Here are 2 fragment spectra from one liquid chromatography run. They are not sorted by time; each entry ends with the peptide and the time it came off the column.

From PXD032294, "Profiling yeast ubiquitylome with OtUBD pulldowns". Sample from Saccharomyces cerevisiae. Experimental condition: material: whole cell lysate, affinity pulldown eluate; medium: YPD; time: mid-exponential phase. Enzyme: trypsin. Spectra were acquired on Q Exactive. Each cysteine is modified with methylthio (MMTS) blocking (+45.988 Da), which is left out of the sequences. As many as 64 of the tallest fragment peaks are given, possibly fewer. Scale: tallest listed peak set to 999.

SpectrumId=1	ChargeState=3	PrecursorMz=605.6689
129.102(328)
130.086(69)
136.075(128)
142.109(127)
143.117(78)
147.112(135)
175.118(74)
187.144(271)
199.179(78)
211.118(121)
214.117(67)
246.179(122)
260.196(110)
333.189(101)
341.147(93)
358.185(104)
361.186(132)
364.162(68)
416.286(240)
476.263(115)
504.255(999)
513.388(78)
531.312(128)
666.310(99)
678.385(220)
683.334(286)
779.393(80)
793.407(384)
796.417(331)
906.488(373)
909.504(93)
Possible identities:
- DVKPENILLDFN(deam)GVIK (confidence 99%)
Fragment assignments:
  129.102 y1-H2O+
  130.086 y1-NH3+
  147.112 y1+
  260.196 y2+
  341.147 int(PEN)
  416.286 y4+
  531.312 y5+
  666.310 b6-NH3+
  678.385 y6+
  683.334 b6+
  779.393 b7-NH3+
  793.407 y7+
  796.417 b7+
  906.488 y8+
  909.504 b8+
RT (min): 152.6

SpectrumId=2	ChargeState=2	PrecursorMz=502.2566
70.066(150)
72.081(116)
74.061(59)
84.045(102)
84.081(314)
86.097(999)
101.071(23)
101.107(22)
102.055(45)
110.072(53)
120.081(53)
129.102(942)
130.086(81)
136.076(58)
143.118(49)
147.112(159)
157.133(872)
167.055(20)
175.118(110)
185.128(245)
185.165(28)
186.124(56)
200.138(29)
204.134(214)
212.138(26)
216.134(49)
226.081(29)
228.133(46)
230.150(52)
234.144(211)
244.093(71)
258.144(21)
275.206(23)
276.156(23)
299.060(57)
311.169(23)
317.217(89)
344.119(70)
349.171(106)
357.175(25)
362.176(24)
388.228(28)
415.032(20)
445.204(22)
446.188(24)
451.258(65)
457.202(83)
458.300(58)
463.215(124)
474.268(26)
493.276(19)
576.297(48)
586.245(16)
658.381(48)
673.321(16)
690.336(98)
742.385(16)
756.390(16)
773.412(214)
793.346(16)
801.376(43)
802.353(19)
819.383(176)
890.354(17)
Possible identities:
- AIENINN(deam)SK (confidence 98%)
Fragment assignments:
  84.045 immonium E-H2O
  84.081 immonium K-NH3
  86.097 immonium L/I
  101.107 immonium K
  102.055 immonium E
  129.102 y1-H2O+
  130.086 y1-NH3+
  147.112 y1+
  157.133 a2+
  185.128 b2+
  200.138 int(NI-CO)
  216.134 y2-H2O+
  226.081 int(EN-H2O)
  228.133 int(NI)
  234.144 y2+
  244.093 int(EN)
  349.171 y3+
  357.175 int(IEN)
  445.204 y4-H2O+
  446.188 y4-NH3+
  457.202 int(NINN(deam))
  463.215 y4+
  576.297 y5+
  690.336 y6+
  801.376 y7-H2O+
  802.353 y7-NH3+
  819.383 y7+
RT (min): 37.2